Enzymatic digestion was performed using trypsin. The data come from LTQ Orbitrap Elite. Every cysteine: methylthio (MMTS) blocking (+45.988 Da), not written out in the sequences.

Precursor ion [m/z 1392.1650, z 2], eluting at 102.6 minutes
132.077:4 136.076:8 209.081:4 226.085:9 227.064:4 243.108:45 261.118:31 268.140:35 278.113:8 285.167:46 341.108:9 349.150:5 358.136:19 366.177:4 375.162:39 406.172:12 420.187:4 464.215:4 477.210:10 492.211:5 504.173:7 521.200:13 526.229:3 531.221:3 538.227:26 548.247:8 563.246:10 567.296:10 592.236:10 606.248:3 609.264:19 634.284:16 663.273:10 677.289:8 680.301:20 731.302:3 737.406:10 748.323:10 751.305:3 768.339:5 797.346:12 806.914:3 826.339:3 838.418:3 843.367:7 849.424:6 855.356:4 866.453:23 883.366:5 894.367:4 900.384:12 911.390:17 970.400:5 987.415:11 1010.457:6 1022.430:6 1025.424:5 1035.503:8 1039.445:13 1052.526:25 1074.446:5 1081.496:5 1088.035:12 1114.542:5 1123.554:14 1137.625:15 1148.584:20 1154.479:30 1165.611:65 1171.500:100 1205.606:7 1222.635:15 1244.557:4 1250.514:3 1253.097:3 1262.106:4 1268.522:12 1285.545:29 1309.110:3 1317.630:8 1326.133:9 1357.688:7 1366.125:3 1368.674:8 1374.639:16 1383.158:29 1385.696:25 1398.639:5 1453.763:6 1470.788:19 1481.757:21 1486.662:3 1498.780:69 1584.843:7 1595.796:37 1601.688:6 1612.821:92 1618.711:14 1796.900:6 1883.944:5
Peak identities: y15 = 1618.711 | b2 = 285.167 | b5 = 567.296 | b7 = 737.406 | b8 = 866.453 | b9 = 1052.526 | b10 = 1165.611 | b11 = 1222.635 | b23^2 = 1253.097 | b24^2 = 1317.630 | y15-NH3 = 1601.688 | b2-NH3 = 268.140 | b8-NH3 = 849.424 | b9-NH3 = 1035.503 | b10-NH3 = 1148.584 | b11-NH3 = 1205.606 | b24-NH3^2 = 1309.110 | precursor-H2O^2 = 1383.158 | int(GQG) = 243.108 | immonium Y = 136.076
Likeliest peptide: QRPGQGLEWIGRIAP(+15.99)GSGSTYYNEM - 50%; else something unlisted - 50%